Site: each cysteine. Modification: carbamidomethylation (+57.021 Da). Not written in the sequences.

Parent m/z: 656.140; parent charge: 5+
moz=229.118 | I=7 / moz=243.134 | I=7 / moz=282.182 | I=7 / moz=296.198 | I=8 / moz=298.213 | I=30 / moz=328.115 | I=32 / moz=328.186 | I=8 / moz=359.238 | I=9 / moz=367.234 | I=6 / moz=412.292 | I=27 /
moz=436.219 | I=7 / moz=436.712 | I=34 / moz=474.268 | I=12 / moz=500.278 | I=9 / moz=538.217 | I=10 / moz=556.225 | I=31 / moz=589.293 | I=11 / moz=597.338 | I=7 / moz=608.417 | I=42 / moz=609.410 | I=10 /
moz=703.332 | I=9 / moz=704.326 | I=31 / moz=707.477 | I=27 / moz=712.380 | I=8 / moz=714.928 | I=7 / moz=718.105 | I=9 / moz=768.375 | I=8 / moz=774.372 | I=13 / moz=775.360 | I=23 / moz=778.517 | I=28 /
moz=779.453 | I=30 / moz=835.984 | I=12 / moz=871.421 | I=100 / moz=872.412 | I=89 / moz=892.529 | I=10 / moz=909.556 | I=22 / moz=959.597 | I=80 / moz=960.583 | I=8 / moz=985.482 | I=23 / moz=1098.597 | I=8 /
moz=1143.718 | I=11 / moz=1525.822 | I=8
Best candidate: KLGIPVVAMVDTNADPDDIDVIIPAN[Deamidated]DDAIR (prob. 0.85)
PTMs: deamidation on N26 | Elemental formula: C142H234N36O50S | Calculated monoisotopic mass: 3275.6595 Da | Cleavages seen: 13 of 30 | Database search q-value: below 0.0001 | Protein's organism: Streptococcus mutans | Measured neutral mass: 3275.664 Da | Order not shown by the fragments: K1-I4, P5-V6, V10-V21, A29-R31
Annotation:
- 229.118: internal-DI
- 282.182: b3-17
- 296.198: b6-17^2
- 328.115: internal-DPD
- 328.186: internal-IDV
- 359.238: y3
- 367.234: internal-GIPV
- 412.292: b4
- 436.712: y8^2
- 474.268: y4
- 556.225: internal-PDDID
- 589.293: y5
- 608.417: b6
- 704.326: y6
- 707.477: b7
- 775.360: y7
- 778.517: b8
- 872.412: y8
- 892.529: b9-17
- 909.556: b9
- 985.482: y9
- 1098.597: y10

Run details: Sample source (organism): Streptococcus mutans serotype C. Conditions of this sample: material: cytoplasmic membrane; medium: Terleckyj defined medium; genotype: srtA deletion. The proteins had been digested by trypsin. Data were collected on Q Exactive HF.